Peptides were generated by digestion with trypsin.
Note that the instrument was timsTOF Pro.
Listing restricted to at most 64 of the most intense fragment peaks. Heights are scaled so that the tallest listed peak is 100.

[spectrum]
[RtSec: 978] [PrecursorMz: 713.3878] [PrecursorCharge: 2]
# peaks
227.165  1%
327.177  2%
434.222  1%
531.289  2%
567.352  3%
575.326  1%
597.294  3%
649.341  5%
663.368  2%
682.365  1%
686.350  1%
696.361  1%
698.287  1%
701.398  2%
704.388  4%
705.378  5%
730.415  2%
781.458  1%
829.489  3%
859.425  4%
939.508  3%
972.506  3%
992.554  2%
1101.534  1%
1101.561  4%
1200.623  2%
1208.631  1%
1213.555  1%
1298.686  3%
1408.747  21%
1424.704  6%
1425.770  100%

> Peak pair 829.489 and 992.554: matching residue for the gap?
The separation is 163.065, consistent with tyrosine (Y) at residue mass 163.063.

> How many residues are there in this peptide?
12 amino acid residues.

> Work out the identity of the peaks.
434.222 y4; 597.294 y5 +Y; 696.361 y6 +V; 859.425 y7 +Y; 972.506 y8 +L; 1101.561 y9 +E; 1200.623 y10 +V; 649.341 y11++ +P; 567.352 b5; 730.415 b6 +Y; 829.489 b7 +V; 992.554 b8 +Y; 1208.631 b10 +SE; 531.289 b9-H2O++; 704.388 parent-H2O++; 1425.770 parent

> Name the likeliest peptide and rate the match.
KPVELYVYSEAK
Assignment confidence: firm

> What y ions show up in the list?
y4, y5, y6, y7, y8, y9, y10 and y11.